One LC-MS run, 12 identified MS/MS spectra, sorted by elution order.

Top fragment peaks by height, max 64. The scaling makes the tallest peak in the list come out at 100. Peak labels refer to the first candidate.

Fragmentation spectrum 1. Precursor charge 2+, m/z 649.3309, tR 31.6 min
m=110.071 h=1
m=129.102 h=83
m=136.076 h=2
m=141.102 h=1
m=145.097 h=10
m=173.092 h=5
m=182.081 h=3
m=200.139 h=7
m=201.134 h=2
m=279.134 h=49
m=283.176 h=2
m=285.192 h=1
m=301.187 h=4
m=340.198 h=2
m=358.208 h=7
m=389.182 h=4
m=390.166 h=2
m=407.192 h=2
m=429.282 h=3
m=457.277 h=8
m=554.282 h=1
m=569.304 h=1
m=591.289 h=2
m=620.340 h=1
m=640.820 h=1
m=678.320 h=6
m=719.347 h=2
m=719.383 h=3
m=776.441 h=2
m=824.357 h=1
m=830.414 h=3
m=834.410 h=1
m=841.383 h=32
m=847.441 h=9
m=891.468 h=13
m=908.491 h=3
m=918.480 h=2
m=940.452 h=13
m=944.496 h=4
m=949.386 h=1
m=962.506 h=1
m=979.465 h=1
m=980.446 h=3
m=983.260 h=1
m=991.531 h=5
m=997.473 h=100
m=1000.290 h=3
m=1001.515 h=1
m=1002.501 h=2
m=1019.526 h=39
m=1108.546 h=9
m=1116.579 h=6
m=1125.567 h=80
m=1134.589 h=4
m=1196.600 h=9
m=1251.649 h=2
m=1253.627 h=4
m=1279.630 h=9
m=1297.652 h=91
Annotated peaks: 182.081 is y1 +Y, 279.134 is y2 +P, 407.192 is y3 +Q, 678.320 is y5 +RD, 841.383 is y6 +Y, 940.452 is y7 +V, 997.473 is y8 +G, 1125.567 is y9 +K, 1196.600 is y10 +A, 173.092 is b2 +TA, 301.187 is b3 +K, 358.208 is b4 +G, 457.277 is b5 +V, 620.340 is b6 +Y, 776.441 is b7 +R, 891.468 is b8 +D, 1019.526 is b9 +Q, 1116.579 is b10 +P, 389.182 is y3-H2O, 390.166 is y3-NH3, 824.357 is y6-NH3, 979.465 is y8-H2O, 980.446 is y8-NH3, 1108.546 is y9-NH3, 554.282 is y9-H2O(2+), 283.176 is b3-H2O, 340.198 is b4-H2O, 1001.515 is b9-H2O, 1002.501 is b9-NH3, 145.097 is a2, 429.282 is a5, 991.531 is a9, 640.820 is parent-NH3(2+), 1297.652 is parent, 200.139 is internal AK, 285.192 is internal KGV, 136.076 is immonium Y
Possible identities: {"TAKGVYRDQPY": "high, 99%"}
Modified residues: none; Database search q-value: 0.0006; Observed mass: 1296.647 Da

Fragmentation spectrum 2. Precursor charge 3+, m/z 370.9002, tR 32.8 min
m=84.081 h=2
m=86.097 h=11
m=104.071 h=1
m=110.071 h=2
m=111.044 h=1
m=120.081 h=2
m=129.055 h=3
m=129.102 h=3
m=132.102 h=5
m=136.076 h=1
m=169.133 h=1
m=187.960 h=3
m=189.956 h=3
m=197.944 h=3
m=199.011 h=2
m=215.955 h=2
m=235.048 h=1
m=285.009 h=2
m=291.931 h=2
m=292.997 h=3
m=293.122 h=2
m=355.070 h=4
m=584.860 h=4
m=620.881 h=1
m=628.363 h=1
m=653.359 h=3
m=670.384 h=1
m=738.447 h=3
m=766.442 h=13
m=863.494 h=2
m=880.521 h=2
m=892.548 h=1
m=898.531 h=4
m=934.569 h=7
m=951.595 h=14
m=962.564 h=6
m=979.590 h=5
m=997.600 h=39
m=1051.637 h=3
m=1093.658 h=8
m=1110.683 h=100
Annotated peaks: 132.102 is y1 +L, 670.384 is b5, 880.521 is b7 +IP, 979.590 is b8 +V, 653.359 is b5-NH3, 766.442 is b6-NH3, 863.494 is b7-NH3, 962.564 is b8-NH3, 951.595 is a8, 1110.683 is parent, 86.097 is immonium L/I
Possible identities: {"RSRNRIPVL": "fairly high, 90%"}
Modified residues: none; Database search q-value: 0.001; Observed mass: 1109.679 Da

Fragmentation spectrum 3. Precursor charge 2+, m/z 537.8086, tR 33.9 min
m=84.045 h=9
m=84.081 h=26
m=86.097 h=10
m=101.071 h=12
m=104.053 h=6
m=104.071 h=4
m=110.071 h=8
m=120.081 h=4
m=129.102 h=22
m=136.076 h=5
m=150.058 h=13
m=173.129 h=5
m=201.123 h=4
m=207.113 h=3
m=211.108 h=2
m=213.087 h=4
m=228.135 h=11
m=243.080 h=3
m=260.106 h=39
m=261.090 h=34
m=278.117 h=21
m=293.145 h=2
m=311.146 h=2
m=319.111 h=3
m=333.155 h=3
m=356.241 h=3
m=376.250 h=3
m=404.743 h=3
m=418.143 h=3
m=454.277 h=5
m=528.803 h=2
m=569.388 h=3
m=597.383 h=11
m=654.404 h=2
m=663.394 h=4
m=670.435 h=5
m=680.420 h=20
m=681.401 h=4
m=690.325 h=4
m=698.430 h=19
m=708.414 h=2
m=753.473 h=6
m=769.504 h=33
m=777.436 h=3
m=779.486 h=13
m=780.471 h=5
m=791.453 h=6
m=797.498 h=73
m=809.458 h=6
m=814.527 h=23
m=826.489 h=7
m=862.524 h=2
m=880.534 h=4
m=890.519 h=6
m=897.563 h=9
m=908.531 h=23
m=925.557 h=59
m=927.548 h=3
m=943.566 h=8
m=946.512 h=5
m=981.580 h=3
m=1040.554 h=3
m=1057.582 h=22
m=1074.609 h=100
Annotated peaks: 150.058 is y1 +M, 278.117 is y2 +Q, 946.512 is y8, 356.241 is b3 +KAR, 597.383 is b5 +QL, 698.430 is b6 +T, 797.498 is b7 +V, 925.557 is b8 +Q, 260.106 is y2-H2O, 261.090 is y2-NH3, 680.420 is b6-H2O, 681.401 is b6-NH3, 779.486 is b7-H2O, 780.471 is b7-NH3, 908.531 is b8-NH3, 454.277 is b8-H2O(2+), 569.388 is a5, 670.435 is a6, 769.504 is a7, 897.563 is a8, 528.803 is parent-H2O(2+), 1074.609 is parent, 173.129 is internal TV-CO, 201.123 is internal TV, 228.135 is internal VQ, 84.045 is immonium Q-NH3, 84.081 is immonium K-NH3, 86.097 is immonium L/I, 101.071 is immonium Q, 104.053 is immonium M
Possible identities: {"KARQLTVQM": "high, 99%"}
Modified residues: none; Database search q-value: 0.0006; Observed mass: 1073.603 Da

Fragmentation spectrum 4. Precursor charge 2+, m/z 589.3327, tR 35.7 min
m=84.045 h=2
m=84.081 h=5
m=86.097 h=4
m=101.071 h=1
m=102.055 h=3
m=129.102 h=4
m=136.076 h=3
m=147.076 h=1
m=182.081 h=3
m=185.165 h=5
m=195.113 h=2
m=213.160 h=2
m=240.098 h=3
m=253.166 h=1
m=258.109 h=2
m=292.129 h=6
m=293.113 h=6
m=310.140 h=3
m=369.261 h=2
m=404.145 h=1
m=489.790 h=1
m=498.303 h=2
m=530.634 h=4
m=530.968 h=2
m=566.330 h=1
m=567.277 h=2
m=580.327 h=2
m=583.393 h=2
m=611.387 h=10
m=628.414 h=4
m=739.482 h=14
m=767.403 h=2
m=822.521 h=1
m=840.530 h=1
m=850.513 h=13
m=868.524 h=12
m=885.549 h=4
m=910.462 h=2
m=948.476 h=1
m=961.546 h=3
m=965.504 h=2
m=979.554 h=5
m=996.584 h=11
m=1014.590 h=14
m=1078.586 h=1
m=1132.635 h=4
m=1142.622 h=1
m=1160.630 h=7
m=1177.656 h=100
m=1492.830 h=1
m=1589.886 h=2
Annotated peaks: 182.081 is y1 +Y, 310.140 is y2 +Q, 567.277 is y4 +KE, 965.504 is y7 +REL, 1078.586 is y8 +I, 213.160 is b2 +VI, 369.261 is b3 +R, 498.303 is b4 +E, 611.387 is b5 +L, 739.482 is b6 +K, 868.524 is b7 +E, 996.584 is b8 +Q, 292.129 is y2-H2O, 293.113 is y2-NH3, 948.476 is y7-NH3, 850.513 is b7-H2O, 979.554 is b8-NH3, 489.790 is b8-H2O(2+), 185.165 is a2, 583.393 is a5, 840.530 is a7, 580.327 is parent-H2O(2+), 1177.656 is parent, 84.045 is immonium E-H2O, 84.081 is immonium K-NH3, 86.097 is immonium L/I, 101.071 is immonium Q, 102.055 is immonium E, 136.076 is immonium Y
Possible identities: {"VIRELKEQY": "high, 99%"}
Modified residues: none; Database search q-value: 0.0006; Observed mass: 1176.651 Da

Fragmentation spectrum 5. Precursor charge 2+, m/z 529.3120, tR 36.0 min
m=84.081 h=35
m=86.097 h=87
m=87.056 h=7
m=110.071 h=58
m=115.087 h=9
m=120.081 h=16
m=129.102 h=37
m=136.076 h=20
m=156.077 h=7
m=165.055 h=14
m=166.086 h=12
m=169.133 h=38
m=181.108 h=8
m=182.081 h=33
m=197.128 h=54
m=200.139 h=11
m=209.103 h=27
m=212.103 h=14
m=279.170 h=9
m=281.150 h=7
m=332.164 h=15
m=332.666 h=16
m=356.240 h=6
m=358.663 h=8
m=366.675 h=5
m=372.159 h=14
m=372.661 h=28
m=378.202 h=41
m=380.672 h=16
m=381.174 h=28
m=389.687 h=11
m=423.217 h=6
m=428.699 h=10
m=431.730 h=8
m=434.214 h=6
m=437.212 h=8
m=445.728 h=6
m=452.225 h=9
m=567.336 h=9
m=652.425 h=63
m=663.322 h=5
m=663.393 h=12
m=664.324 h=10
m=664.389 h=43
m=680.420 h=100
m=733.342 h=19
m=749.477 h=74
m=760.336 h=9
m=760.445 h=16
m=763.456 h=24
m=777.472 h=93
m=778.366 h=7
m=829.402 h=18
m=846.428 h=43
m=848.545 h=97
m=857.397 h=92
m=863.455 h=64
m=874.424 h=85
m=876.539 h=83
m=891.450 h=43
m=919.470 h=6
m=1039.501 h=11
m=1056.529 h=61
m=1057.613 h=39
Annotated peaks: 182.081 is y1 +Y, 281.150 is y2 +V, 378.202 is y3 +P, 200.139 is b2 +KA, 356.240 is b3 +R, 567.336 is b5 +PN, 680.420 is b6 +I, 777.472 is b7 +P, 876.539 is b8 +V, 663.393 is b6-NH3, 760.445 is b7-NH3, 652.425 is a6, 749.477 is a7, 848.545 is a8, 1057.613 is parent, 84.081 is immonium K-NH3, 86.097 is immonium L/I, 87.056 is immonium N, 136.076 is immonium Y
Possible identities: {"KARPNIPVY": "high, 99%"}
Modified residues: none; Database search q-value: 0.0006; Observed mass: 1056.609 Da

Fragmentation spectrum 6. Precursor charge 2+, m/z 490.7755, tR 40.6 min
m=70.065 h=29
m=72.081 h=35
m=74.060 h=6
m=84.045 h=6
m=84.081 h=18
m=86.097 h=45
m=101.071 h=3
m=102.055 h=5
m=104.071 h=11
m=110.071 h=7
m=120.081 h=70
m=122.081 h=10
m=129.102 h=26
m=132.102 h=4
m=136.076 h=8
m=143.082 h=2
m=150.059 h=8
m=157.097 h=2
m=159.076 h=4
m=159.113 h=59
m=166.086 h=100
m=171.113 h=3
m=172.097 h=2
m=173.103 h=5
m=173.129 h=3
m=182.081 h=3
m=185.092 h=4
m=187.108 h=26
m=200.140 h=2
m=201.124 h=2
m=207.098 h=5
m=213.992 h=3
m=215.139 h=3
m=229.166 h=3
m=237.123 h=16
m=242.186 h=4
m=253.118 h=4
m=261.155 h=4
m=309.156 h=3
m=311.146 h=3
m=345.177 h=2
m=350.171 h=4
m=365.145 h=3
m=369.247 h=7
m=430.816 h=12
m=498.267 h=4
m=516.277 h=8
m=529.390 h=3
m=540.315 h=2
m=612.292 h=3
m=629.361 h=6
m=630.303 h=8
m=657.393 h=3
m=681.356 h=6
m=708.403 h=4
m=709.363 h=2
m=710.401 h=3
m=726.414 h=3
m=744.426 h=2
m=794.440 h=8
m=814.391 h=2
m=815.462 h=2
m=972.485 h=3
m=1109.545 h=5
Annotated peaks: 166.086 is y1 +F, 237.123 is y2 +A, 681.356 is y6, 794.440 is y7 +I, 187.108 is b2 +SV, 657.393 is b6, 744.426 is b7 +S, 815.462 is b8 +A, 726.414 is b7-H2O, 159.113 is a2, 159.076 is internal SA, 242.186 is internal IK, 72.081 is immonium V, 74.060 is immonium T, 84.045 is immonium Q-NH3, 84.081 is immonium K-NH3, 86.097 is immonium L/I, 101.071 is immonium Q, 120.081 is immonium F
Possible identities: {"SVIKQTSAF": "high, 99%"}
Modified residues: none; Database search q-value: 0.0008; Observed mass: 979.536 Da

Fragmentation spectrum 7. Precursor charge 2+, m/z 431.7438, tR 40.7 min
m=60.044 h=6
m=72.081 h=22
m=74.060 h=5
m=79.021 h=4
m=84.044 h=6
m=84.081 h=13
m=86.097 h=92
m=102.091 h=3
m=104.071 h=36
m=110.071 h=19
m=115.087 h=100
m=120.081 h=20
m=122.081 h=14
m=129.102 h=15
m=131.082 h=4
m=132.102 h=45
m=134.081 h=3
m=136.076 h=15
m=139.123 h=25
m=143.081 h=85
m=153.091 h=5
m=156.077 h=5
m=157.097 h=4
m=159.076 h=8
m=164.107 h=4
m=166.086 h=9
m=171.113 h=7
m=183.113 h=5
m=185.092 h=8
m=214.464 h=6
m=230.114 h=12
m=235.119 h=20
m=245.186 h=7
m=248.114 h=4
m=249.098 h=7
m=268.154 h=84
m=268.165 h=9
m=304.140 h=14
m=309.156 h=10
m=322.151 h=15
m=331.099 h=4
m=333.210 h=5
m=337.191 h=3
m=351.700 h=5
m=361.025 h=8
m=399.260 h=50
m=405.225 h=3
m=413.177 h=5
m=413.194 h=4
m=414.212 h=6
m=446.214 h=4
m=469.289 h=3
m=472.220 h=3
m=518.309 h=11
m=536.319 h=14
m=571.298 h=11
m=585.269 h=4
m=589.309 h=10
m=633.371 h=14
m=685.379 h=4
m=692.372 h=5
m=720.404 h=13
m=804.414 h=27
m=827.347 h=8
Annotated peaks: 132.102 is y1 +L, 245.186 is y2 +L, 399.260 is y4 +PG, 536.319 is y5 +H, 633.371 is y6 +P, 720.404 is y7 +S, 143.081 is b2 +AA, 230.114 is b3 +S, 351.700 is y7-H2O(2+), 309.156 is b4-H2O, 446.214 is b5-H2O, 115.087 is a2, 131.082 is internal AS-CO, 157.097 is internal SP-CO, 159.076 is internal AS, 171.113 is internal GL, 185.092 is internal SP, 235.119 is internal PH, 268.165 is internal PGL, 304.140 is internal SPH-H2O, 322.151 is internal SPH, 405.225 is internal HPGL, 60.044 is immonium S, 86.097 is immonium L/I, 110.071 is immonium H
Possible identities: {"AASPHPGLL": "high, 99%"}
Modified residues: none; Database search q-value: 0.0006; Observed mass: 861.473 Da

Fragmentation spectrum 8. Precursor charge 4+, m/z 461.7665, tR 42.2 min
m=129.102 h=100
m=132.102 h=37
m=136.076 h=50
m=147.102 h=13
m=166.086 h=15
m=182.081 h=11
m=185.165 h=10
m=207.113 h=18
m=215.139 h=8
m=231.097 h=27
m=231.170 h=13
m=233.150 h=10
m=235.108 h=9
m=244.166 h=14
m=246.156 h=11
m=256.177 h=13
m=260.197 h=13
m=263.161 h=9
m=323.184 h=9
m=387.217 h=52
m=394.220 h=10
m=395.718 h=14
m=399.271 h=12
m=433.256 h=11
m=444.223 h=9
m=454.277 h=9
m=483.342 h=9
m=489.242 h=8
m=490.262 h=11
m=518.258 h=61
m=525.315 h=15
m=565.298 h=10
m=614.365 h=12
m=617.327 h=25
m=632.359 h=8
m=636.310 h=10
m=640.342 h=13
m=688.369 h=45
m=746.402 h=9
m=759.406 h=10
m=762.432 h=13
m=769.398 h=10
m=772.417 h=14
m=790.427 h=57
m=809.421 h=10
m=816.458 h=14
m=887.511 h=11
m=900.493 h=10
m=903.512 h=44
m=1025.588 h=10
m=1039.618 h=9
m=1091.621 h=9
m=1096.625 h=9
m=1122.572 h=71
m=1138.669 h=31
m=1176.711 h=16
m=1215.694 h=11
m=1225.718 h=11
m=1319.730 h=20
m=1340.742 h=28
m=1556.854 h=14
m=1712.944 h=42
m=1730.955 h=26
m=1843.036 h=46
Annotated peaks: 132.102 is y1 +L, 260.197 is y2 +K, 454.277 is y4 +GH, 525.315 is y5 +A, 263.161 is y5(2+), 640.342 is y6 +D, 900.493 is y8 +FL, 614.365 is y11(2+) +AKK, 256.177 is b2 +RV, 387.217 is b3 +M, 518.258 is b4 +M, 617.327 is b5 +V, 688.369 is b6 +A, 816.458 is b7 +K, 1091.621 is b9 +KF, 1319.730 is b11 +LD, 1712.944 is b15, 1138.669 is y10-H2O, 490.262 is a4, 323.184 is internal GHK, 394.220 is internal AGHK
Possible identities: {"RVMMVAKKFLDAGHKL": "high, 99%"}
Modified residues: none; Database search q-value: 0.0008; Observed mass: 1843.037 Da

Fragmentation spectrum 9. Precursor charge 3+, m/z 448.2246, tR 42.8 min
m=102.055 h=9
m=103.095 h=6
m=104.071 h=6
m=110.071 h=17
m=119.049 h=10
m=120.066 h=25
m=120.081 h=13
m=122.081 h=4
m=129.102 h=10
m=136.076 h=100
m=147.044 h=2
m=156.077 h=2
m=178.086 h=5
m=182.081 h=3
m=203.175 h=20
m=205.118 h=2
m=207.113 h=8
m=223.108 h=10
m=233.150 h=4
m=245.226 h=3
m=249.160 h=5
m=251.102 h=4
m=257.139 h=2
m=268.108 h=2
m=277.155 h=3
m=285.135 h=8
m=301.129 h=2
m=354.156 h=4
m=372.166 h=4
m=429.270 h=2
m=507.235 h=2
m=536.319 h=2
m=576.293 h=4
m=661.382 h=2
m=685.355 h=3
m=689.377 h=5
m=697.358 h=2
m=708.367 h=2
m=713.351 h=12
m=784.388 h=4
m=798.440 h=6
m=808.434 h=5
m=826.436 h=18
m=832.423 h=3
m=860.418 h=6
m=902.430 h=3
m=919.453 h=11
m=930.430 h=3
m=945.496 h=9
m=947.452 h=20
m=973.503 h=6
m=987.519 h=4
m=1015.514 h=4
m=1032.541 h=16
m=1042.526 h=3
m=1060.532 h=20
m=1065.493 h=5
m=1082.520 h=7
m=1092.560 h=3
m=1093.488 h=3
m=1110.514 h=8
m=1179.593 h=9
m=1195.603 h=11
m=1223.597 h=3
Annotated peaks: 120.066 is y1 +T, 233.150 is y2 +L, 808.434 is y6, 945.496 is y7 +H, 1092.560 is y8 +F, 1179.593 is y9 +S, 251.102 is b2 +YS, 947.452 is b7, 1110.514 is b8 +Y, 1223.597 is b9 +L, 102.055 is y1-H2O, 930.430 is b7-NH3, 1093.488 is b8-NH3, 223.108 is a2, 919.453 is a7, 1082.520 is a8, 1195.603 is a9, 249.160 is internal YL-CO, 257.139 is internal FH-CO, 277.155 is internal YL, 285.135 is internal FH, 301.129 is internal HY, 354.156 is internal SFH-H2O, 372.166 is internal SFH, 576.293 is internal KFHY, 110.071 is immonium H, 120.081 is immonium F, 136.076 is immonium Y
Possible identities: {"YSFHKFHYLT": "high, 99%"}
Modified residues: none; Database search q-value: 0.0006; Observed mass: 1341.652 Da

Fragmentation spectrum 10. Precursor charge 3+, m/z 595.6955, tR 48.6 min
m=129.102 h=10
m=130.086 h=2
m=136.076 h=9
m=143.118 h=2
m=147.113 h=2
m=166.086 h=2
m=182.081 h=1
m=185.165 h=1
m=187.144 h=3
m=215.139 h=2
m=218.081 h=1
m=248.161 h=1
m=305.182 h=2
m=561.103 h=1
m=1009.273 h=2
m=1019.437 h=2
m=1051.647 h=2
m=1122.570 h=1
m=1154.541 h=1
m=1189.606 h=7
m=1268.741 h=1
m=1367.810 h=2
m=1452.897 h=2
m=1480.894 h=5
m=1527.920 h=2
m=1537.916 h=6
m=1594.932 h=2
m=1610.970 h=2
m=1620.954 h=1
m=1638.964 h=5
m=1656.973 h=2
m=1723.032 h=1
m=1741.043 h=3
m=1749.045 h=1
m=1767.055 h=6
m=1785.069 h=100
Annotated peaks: 147.113 is y1 +K, 248.161 is y2 +T, 305.182 is y3 +G, 1527.920 is y14, 1268.741 is b11, 1367.810 is b12 +V, 1480.894 is b13 +L, 1537.916 is b14 +G, 1638.964 is b15 +T, 129.102 is y1-H2O, 130.086 is y1-NH3, 1620.954 is b15-H2O, 1452.897 is a13, 1610.970 is a15, 1785.069 is parent
Possible identities: {"TRLLAQTTLRNVLGTK": "fairly high, 90%"}
Modified residues: none; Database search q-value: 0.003; Observed mass: 1784.065 Da

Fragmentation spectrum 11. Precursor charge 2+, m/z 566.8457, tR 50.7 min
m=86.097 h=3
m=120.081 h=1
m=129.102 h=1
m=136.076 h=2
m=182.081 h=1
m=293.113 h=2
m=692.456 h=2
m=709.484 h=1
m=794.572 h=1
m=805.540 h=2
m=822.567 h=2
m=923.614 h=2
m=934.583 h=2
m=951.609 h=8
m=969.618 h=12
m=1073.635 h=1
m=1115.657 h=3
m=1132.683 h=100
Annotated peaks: 182.081 is y1 +Y, 709.484 is b6, 822.567 is b7 +I, 951.609 is b8 +E, 293.113 is y2-H2O, 692.456 is b6-NH3, 805.540 is b7-NH3, 934.583 is b8-NH3, 794.572 is a7, 923.614 is a8, 1132.683 is parent, 86.097 is immonium L/I, 136.076 is immonium Y
Possible identities: {"RVRLAIIEY": "fairly high, 90%"}
Modified residues: none; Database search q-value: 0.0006; Observed mass: 1131.677 Da

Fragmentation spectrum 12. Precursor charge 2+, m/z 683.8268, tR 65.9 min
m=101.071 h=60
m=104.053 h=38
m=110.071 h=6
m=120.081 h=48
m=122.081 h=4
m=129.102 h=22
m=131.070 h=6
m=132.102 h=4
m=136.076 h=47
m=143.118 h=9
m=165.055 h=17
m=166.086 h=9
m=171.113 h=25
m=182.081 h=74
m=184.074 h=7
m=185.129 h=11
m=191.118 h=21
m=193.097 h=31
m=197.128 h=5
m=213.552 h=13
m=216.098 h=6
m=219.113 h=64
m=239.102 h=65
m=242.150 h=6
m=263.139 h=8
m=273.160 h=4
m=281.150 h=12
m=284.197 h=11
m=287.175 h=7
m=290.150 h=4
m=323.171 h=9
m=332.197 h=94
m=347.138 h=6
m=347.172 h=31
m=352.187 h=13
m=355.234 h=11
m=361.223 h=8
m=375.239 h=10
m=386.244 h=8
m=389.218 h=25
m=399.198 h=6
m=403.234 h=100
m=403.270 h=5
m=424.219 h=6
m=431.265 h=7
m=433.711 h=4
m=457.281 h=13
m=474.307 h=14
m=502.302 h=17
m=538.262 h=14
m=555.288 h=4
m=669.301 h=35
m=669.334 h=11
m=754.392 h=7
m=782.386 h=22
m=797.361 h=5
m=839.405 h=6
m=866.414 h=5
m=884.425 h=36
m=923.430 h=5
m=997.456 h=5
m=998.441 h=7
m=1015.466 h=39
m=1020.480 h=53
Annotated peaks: 182.081 is y1 +Y, 239.102 is y2 +G, 352.187 is y3 +I, 923.430 is y9, 1020.480 is y10 +P, 219.113 is b2 +FA, 347.172 is b3 +Q, 669.334 is b7, 884.425 is b9 +TN, 1015.466 is b10 +M, 866.414 is b9-H2O, 997.456 is b10-H2O, 998.441 is b10-NH3, 191.118 is a2, 143.118 is internal IG-CO, 171.113 is internal IG, 216.098 is internal TN, 323.171 is internal QPP, 347.138 is internal TNM, 424.219 is internal PPGAT, 538.262 is internal PPGATN, 101.071 is immonium Q, 104.053 is immonium M, 120.081 is immonium F, 136.076 is immonium Y
Possible identities: {"FAQPPGATNMIGY": "high, 99%"}
Modified residues: none; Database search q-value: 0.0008; Observed mass: 1365.639 Da

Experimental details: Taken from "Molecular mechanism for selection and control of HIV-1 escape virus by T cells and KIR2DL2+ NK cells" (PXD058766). Organisms in this study: Homo sapiens and Human immunodeficiency virus 1. Protease treatment was omitted before the peptides were measured. MS/MS acquired on Q Exactive HF.